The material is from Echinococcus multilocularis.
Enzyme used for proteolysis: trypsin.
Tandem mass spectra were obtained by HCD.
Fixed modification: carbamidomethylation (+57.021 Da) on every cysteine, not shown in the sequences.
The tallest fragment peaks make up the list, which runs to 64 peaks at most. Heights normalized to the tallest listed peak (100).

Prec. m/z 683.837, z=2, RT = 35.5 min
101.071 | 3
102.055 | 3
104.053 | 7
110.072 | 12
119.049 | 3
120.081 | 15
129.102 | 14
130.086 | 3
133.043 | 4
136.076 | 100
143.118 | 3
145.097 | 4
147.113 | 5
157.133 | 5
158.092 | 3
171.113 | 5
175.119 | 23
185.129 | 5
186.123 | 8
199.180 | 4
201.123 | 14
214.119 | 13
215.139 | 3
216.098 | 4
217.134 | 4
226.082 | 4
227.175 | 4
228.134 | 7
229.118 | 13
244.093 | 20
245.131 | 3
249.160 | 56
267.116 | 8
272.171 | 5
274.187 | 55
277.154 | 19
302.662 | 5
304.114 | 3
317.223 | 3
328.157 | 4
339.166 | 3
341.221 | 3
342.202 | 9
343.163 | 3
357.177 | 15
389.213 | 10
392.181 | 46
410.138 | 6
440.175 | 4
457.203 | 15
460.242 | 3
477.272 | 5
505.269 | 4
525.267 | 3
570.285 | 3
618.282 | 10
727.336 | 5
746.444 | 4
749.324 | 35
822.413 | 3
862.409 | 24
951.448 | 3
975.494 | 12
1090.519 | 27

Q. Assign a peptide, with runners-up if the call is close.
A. YLDLIMNDDVR
Confidence: confident

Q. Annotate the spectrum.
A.
- immonium M, 104.053
- immonium Y, 136.076
- y1-NH3, 158.092
- y1, 175.119
- int. LI-CO, 199.180
- int. LD-CO, 201.123
- int. LI, 227.175
- int. LD, 229.118
- int. IM, 245.131
- a2, 249.160
- y2, 274.187
- b2, 277.154
- int. LDL, 342.202
- y3, 389.213
- b3, 392.181
- a4, 477.272
- b4, 505.269
- y5, 618.282
- y6, 749.324
- y7, 862.409
- y8, 975.494
- y9, 1090.519

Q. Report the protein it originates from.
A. Lysine--tRNA ligase (A0A068Y2T6), residues 206 to 216.